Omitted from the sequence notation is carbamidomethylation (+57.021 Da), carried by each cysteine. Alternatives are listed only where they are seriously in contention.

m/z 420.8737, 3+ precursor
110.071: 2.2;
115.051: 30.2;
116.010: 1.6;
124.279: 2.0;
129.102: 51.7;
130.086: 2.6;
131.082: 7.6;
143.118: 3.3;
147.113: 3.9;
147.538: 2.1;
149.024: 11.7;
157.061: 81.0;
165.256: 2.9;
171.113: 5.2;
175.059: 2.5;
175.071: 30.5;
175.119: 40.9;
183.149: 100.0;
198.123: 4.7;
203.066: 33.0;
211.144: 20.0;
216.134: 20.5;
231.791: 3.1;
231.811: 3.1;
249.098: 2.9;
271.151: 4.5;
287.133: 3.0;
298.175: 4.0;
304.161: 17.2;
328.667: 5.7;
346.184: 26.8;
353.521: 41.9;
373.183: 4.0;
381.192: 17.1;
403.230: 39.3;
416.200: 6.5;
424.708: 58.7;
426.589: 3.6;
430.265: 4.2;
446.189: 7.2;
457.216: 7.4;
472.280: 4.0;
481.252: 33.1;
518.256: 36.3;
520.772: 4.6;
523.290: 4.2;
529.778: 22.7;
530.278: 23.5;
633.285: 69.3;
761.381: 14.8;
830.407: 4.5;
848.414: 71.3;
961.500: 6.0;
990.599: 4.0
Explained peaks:
* 175.119 = y1
* 304.161 = y2
* 403.230 = y3
* 518.256 = y4
* 633.285 = y5
* 761.381 = y6
* 381.192 = y6²⁺
* 848.414 = y7
* 424.708 = y7²⁺
* 961.500 = y8
* 481.252 = y8²⁺
* 529.778 = y9²⁺
* 353.521 = y9³⁺
* 203.066 = b2
* 287.133 = y2-NH3
* 830.407 = y7-H2O
* 416.200 = y7-NH3²⁺
* 520.772 = y9-H2O²⁺
* 175.071 = a2
* 183.149 = internal-PI-CO
* 198.123 = internal-SK-H2O
* 211.144 = internal-PI
* 216.134 = internal-SK
* 298.175 = internal-PIS
* 446.189 = internal-SKDD
* 530.278 = y9²⁺ M+1
Candidate: SDPISKDDVER
Assignment confidence: almost certain, 99%
Next best: nothing close
Mods: none
Chemical formula: C51H85N15O22
Intensity explained: 72%
Backbone bonds with an ion: 9 of 10
From protein: TraB domain-containing protein (TRABD, Q9H4I3)
Location: 220-230
Protein's organism: Homo sapiens
Measured neutral mass: 1259.599 Da

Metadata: Sample: Homo sapiens. The technique used to fragment the peptides was HCD.